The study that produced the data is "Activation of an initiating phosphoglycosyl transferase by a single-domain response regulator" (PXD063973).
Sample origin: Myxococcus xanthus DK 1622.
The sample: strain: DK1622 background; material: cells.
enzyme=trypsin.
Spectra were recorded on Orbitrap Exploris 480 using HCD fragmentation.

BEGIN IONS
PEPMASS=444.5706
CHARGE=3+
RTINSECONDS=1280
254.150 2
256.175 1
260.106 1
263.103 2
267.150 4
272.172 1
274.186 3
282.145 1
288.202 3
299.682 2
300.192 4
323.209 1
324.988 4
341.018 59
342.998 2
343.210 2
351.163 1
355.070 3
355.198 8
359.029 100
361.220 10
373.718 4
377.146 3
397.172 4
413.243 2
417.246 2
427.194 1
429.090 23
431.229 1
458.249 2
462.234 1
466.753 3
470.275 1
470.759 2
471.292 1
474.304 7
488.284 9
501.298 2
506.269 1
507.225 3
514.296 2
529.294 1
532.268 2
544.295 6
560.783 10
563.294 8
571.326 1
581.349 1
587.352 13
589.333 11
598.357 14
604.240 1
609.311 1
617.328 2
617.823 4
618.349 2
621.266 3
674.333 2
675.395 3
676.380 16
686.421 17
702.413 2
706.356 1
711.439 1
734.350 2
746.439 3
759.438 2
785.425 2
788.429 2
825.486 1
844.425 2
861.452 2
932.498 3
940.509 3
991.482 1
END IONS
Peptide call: PFFDNLPKEPK
Certainty: 0.90
Modifications: none; Theoretical neutral mass: 1330.6921 Da; Error: -1.6 ppm; Matched intensity: 13%; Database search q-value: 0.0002; From protein: Aconitate hydratase (acnA, Q1DCK3); Location: 661-671; Observed mass: 1330.690 Da
Ions assigned: y4 at 501.298, y5 at 598.357, y5++ at 299.682, y6 at 711.439, y7 at 825.486, y7++ at 413.243, y8 at 940.509, y8++ at 470.759, y9++ at 544.295, y10++ at 617.823, b4 at 507.225, b5 at 621.266, b6 at 734.350, y3-H2O at 355.198, y10-NH3++ at 609.311, b5-NH3 at 604.240, a6 at 706.356